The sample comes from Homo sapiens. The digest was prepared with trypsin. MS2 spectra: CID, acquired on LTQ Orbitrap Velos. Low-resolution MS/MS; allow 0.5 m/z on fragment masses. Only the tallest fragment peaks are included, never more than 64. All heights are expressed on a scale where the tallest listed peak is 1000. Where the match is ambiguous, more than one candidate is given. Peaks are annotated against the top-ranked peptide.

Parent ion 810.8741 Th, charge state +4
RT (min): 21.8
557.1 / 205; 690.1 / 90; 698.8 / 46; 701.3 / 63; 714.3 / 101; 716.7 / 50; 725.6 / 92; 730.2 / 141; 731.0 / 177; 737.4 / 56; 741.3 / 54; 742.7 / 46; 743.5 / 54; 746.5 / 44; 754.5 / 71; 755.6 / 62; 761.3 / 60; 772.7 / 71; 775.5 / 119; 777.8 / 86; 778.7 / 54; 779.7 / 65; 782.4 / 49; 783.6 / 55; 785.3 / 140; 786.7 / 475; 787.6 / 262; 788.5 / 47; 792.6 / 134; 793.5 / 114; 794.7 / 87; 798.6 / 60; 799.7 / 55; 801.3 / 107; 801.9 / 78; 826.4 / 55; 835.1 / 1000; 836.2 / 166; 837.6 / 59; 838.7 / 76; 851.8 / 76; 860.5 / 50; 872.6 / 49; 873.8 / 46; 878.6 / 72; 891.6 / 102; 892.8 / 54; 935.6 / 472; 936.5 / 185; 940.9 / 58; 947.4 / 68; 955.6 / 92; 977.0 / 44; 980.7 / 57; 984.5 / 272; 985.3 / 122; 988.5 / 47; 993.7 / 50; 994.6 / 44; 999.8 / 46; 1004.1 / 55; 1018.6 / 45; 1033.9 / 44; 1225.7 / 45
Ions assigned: no ion series assigned
First choice: unassigned
Observed mass: 3239.467 Da